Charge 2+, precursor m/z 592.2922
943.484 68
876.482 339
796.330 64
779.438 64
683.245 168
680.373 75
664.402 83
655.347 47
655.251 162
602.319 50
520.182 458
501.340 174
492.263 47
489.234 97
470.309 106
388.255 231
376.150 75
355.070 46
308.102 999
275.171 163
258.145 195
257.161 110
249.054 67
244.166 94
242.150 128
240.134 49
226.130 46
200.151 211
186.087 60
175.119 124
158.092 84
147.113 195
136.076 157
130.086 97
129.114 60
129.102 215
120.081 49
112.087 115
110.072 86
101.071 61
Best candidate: RC(+47.98)PDYIIQK
P(correct): 0.90
Modifications: trioxidation on C2; Calculated mass: 1182.5703 Da; Cleavages seen: 6 of 8; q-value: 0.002; Precursor neutral mass: 1182.570 Da; Order not shown by the fragments: R1-C2, P3-D4
Explained peaks: 101.071 imm(Q) | 112.087 imm(R-NH3) | 129.102 y(1)-H2O | 129.114 a(1) | 130.086 y(1)-NH3 | 136.076 imm(Y) | 147.113 y(1) | 242.150 internal-IQ | 249.054 internal-C(+47.98)P | 257.161 y(2)-H2O | 258.145 y(2)-NH3 | 275.171 y(2) | 308.102 b(2) | 376.150 internal-PDY | 388.255 y(3) | 489.234 internal-PDYI | 501.340 y(4) | 520.182 b(4) | 602.319 internal-PDYII | 655.251 a(5) | 664.402 y(5) | 683.245 b(5) | 796.330 b(6) | 876.482 y(7)

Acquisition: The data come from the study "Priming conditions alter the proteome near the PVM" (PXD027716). The origin of the sample is Mus musculus. Sample details: strain: T. gondii ME49 expressing GFP and luciferase; material: bone marrow-derived dendritic cells; treatment: Toxoplasma gondii infection; time: 2 h post-infection. enzyme=trypsin. The fragmentation method was HCD, and the measurements were made on Q Exactive HF.